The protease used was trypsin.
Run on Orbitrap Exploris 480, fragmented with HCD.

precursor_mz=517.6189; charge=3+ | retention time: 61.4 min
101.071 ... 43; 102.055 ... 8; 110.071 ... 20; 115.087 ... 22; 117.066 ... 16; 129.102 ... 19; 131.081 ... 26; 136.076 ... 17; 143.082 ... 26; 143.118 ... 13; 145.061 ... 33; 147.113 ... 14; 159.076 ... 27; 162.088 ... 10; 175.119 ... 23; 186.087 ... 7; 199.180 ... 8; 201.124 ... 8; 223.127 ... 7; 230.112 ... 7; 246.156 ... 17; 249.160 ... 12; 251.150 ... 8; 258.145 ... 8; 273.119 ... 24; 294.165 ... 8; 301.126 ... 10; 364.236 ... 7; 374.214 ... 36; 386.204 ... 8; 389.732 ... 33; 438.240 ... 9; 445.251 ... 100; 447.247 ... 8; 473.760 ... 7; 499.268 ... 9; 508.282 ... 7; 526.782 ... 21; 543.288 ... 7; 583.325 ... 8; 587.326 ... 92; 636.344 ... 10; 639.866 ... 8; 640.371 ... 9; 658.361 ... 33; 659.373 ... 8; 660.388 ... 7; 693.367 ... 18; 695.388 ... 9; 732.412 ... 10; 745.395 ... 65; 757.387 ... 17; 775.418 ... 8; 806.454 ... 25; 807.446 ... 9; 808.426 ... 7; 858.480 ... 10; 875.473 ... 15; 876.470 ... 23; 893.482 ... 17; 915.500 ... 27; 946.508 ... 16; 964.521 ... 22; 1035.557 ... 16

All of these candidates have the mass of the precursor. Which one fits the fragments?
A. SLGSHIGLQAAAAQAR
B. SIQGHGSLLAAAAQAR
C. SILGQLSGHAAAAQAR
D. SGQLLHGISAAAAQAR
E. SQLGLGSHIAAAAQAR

SGQLLHGISAAAAQAR, labeled D. The b and y ions that match come to 15 for A, 16 for B, 15 for C, 25 for D and 16 for E.

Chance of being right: 99%
Peak labels:
175.119 y1
246.156 y2
374.214 y3
445.251 y4
223.127 y4++
587.326 y6
294.165 y6++
658.361 y7
745.395 y8
858.480 y9
915.500 y10
526.782 y11++
583.325 y12++
639.866 y13++
732.412 y15++
145.061 b2
273.119 b3
386.204 b4
636.344 b6
693.367 b7
806.454 b8
893.482 b9
447.247 b9++
964.521 b10
1035.557 b11
695.388 y14-NH3++
875.473 b9-H2O
438.240 b9-H2O++
946.508 b10-H2O
473.760 b10-H2O++
117.066 a2
115.087 int. AA-CO
131.081 int. SA-CO
143.082 int. AA
159.076 int. SA
186.087 int. GQ
201.124 int. IS
230.112 int. SAA
251.150 int. LH
258.145 int. GIS
364.236 int. LLH
101.071 imm Q
110.071 imm H
640.371 y13++ 13C